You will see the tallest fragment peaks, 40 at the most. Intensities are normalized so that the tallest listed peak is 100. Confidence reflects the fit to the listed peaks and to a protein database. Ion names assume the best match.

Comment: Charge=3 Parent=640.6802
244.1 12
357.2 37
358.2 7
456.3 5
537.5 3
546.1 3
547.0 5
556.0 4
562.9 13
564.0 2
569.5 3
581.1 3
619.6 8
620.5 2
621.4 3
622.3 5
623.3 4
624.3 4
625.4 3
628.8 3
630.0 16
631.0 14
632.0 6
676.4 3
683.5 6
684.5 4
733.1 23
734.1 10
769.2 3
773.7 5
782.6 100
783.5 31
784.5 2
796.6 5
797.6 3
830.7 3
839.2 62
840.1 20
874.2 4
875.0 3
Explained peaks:
244.1	y2
357.2	y3
456.3	y4
569.5	y5
683.5	y6
796.6	y7
556.0	y10^2
562.9	b10^2
619.6	b11^2
676.4	b12^2
733.1	b13^2
782.6	b14^2
839.2	b15^2
358.2	y3 iso1
797.6	y7 iso1
Match: FGEEALYENALNLVLPK (0.90)
Modified residues: none
Calculated monoisotopic mass: 1919.0040 Da
Precursor mass error: +7.7 ppm
Intensity explained: 64%
Order not shown by the fragments: F1-Y7, E8-A10, P16-K17

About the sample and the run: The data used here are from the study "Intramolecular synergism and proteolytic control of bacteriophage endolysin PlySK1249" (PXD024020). Organisms in this study: Streptococcus agalactiae FSL S3-026 and Streptococcus dysgalactiae subsp. equisimilis SK1249. enzyme=trypsin. Low-resolution MS/MS; allow 0.5 m/z on fragment masses.